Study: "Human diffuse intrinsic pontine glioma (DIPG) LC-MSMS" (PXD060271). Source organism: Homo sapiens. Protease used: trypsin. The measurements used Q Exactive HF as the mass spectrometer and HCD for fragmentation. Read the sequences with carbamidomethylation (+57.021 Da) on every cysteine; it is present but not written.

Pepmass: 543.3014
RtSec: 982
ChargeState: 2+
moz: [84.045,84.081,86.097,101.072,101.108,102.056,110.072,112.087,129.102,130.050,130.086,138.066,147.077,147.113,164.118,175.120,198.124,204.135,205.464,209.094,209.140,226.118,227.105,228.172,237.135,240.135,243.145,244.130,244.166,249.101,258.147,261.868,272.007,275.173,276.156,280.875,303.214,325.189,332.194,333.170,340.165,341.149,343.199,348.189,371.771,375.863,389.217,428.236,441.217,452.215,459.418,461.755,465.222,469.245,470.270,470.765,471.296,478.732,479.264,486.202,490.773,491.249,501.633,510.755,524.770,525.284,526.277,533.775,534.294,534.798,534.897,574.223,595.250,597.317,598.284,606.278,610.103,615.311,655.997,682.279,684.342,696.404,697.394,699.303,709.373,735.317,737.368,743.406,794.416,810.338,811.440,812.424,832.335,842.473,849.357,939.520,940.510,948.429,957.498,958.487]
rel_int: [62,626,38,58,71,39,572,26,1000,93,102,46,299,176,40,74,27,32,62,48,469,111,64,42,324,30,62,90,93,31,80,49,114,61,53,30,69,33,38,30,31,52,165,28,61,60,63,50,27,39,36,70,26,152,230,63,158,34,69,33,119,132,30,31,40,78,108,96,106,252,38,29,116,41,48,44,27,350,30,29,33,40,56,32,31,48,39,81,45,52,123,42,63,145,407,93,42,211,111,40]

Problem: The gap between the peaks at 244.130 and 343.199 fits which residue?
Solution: The gap amounts to 99.069; the matching residue is valine (V) at residue mass 99.068.

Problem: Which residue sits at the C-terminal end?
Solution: Glutamine, Q.

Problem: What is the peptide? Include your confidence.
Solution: KDVKPENKQ (confidence 99%)

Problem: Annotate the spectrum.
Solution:
m/z 84.045: Imm-E-H2O
m/z 84.081: Imm-K-NH3
m/z 101.072: Imm-Q
m/z 101.108: a1
m/z 102.056: Imm-E
m/z 130.050: y1-NH3
m/z 147.077: y1
m/z 226.118: b2-H2O
m/z 227.105: b2-NH3
m/z 244.130: b2
m/z 258.147: y2-NH3
m/z 275.173: y2
m/z 325.189: b3-H2O
m/z 341.149: internal-PEN
m/z 343.199: b3
m/z 389.217: y3
m/z 461.755: b8-NH3 2+
m/z 469.245: internal-KPEN
m/z 470.270: b8 2+
m/z 471.296: b4
m/z 534.294: precursor-H2O 2+
m/z 534.798: precursor-NH3 2+
m/z 598.284: y5-NH3
m/z 615.311: y5
m/z 697.394: b6
m/z 743.406: y6
m/z 794.416: b7-NH3
m/z 811.440: b7
m/z 842.473: y7
m/z 939.520: b8
m/z 957.498: y8